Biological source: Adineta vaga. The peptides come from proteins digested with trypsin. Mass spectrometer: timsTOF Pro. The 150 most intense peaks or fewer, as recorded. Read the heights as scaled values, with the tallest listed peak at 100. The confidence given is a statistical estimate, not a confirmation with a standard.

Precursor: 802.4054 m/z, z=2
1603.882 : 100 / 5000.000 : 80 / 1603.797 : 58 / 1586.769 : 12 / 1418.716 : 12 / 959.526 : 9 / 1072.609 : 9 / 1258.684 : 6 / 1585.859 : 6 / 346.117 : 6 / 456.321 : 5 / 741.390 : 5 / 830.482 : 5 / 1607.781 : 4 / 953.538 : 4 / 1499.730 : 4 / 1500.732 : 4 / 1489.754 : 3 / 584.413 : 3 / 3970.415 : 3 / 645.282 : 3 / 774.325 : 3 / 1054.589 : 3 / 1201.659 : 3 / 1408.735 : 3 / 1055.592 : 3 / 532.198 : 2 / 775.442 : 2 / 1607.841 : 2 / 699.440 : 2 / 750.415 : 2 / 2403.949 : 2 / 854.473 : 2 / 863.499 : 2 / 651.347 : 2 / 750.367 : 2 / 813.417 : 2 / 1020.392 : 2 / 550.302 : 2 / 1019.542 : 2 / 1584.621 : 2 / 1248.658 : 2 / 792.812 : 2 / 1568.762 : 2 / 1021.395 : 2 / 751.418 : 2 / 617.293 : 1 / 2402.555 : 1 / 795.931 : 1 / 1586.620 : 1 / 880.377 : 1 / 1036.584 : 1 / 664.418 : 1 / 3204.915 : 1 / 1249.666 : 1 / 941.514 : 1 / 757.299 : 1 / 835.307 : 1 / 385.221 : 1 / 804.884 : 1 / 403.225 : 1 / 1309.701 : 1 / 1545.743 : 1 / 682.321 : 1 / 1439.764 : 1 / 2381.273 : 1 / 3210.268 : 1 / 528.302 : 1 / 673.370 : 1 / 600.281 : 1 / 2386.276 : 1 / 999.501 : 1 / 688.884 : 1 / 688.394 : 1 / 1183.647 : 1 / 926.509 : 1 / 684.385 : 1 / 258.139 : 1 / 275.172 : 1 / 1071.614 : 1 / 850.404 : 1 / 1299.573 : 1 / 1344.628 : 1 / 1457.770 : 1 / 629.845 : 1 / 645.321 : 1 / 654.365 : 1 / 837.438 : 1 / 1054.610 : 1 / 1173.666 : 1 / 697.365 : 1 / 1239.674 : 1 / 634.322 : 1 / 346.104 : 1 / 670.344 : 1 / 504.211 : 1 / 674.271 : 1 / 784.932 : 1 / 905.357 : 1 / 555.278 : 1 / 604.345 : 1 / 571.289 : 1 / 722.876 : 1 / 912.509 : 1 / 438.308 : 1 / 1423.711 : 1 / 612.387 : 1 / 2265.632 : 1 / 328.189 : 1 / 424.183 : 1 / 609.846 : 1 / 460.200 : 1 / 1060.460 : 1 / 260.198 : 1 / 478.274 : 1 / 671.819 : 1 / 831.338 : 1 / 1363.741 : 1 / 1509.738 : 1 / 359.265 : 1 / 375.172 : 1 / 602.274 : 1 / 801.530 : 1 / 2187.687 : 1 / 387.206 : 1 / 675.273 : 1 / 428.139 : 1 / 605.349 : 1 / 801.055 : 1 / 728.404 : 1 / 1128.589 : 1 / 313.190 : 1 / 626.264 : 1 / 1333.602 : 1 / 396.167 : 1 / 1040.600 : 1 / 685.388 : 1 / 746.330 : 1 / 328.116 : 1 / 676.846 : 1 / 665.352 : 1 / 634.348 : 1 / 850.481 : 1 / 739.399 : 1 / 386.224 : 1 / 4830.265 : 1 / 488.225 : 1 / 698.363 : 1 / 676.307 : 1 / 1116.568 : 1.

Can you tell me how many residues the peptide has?
13 residues.

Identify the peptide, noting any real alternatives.
NAC(+57.02)WLEMDKPVLK 0.99

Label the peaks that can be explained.
y2 = 260.20, b3 = 346.12, y3 = 359.27, y4-H2O = 438.31, y4 = 456.32, b4 = 532.20, y5 = 584.41, y10++ = 629.85, b5 = 645.28, y6 = 699.44, a6 = 746.33, b6-NH3 = 757.30, b6 = 774.33, y7 = 830.48, b7 = 905.36, y8-H2O = 941.51, y8 = 959.53, b8 = 1020.39, b8 13C = 1021.40, y9-H2O = 1054.59, y9-H2O 13C = 1055.59, y9 = 1072.61, y10 = 1258.68, y11 = 1418.72, y12 = 1489.75, parent = 1603.80

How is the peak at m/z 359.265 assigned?
The m/z 359.265 peak is y3, meaning the last 3 residues (VLK), charge 1+.

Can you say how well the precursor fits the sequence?
Since the calculated m/z is 802.4022, the error works out to +4.0 ppm.

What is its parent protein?
Uncharacterized protein (KXQ929_LOCUS3317, A0A818L0B9, Adineta steineri), residues 65 to 77 (not unique: other genes encoding it, 7).

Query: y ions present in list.
y2, y3, y4, y5, y6, y7, y8, y9, y10, y11 and y12.